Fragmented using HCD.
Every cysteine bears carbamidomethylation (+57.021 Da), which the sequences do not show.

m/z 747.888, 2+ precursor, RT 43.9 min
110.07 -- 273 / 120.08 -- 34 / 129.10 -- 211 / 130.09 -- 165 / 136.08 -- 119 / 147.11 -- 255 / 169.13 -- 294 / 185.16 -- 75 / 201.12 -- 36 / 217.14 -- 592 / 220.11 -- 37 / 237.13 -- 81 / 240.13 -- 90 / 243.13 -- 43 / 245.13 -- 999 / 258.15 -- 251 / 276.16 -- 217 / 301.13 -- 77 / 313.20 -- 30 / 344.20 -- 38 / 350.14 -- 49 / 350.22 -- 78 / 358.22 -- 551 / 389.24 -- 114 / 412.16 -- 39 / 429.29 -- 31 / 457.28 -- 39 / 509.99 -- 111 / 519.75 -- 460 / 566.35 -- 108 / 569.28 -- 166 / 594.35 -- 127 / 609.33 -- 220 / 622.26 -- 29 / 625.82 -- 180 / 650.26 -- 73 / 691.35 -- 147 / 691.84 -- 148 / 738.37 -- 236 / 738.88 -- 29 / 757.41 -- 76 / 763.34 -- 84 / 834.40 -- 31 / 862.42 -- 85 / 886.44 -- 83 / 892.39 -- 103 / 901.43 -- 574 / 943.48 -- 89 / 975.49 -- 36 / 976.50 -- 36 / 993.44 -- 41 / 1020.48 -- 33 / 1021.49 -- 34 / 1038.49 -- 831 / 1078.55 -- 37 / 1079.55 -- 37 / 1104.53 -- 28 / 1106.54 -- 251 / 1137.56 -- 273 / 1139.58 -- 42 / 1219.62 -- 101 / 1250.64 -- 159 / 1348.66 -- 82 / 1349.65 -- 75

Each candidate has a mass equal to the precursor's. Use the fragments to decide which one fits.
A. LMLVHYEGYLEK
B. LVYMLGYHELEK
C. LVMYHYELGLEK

Select A (LMLVHYEGYLEK).

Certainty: very high, 99%
Marked peaks: 110.07 -> imm. H; 129.10 -> y1-H2O; 130.09 -> y1-NH3; 136.08 -> imm. Y; 147.11 -> y1; 217.14 -> a2; 237.13 -> internal VH; 243.13 -> internal LE; 245.13 -> b2; 258.15 -> y2-H2O; 276.16 -> y2; 301.13 -> internal HY; 344.20 -> internal MLV; 350.14 -> internal YEG; 350.22 -> internal LVH; 358.22 -> b3; 389.24 -> y3; 429.29 -> a4; 457.28 -> b4; 519.75 -> y8²⁺; 566.35 -> a5; 569.28 -> y9²⁺; 594.35 -> b5; 609.33 -> y5; 625.82 -> y10²⁺; 691.35 -> y11²⁺; 738.37 -> y6; 738.88 -> prec-H2O²⁺; 757.41 -> b6; 901.43 -> y7; 943.48 -> b8; 1020.48 -> y8-H2O; 1021.49 -> y8-H2O+i; 1038.49 -> y8; 1106.54 -> b9; 1137.56 -> y9; 1219.62 -> b10; 1250.64 -> y10; 1348.66 -> b11